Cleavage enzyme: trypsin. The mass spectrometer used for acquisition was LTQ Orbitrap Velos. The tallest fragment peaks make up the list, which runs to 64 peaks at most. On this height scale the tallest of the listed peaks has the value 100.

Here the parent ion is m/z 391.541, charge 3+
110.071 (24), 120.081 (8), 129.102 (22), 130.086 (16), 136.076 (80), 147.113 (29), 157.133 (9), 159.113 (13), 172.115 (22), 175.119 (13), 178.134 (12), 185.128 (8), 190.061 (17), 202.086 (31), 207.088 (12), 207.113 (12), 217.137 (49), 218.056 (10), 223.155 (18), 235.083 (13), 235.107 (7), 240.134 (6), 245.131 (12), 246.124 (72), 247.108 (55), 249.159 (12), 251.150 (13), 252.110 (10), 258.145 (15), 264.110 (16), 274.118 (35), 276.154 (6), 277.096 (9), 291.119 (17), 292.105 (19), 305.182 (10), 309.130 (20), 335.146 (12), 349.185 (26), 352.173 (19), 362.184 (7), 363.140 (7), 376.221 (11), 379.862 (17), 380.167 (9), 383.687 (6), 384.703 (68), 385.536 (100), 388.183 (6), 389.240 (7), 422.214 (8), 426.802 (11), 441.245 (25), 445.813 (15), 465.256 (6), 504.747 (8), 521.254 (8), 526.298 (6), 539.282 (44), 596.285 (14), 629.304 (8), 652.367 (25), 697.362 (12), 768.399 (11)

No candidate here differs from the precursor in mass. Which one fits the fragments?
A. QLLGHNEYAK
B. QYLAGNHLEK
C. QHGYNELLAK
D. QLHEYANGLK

B

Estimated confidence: confident, 99%
Fragment ions:
- y1+, 147.11
- y2+, 276.15
- y3+, 389.24
- y4+, 526.30
- y6+, 697.36
- y6++, 349.19
- y7+, 768.40
- y7++, 384.70
- y8++, 441.25
- y1-H2O+, 129.10
- y1-NH3+, 130.09
- y2-H2O+, 258.15
- b2-H2O+, 274.12
- b3-NH3+, 388.18
- b6-H2O+, 629.30
- b7-H2O++, 383.69
- b9-H2O++, 504.75
- parent-H2O+++, 385.54
- internal GNH, 309.13
- internal AGNH, 380.17
- internal GNHL, 422.21
- imm H, 110.07
- imm Y, 136.08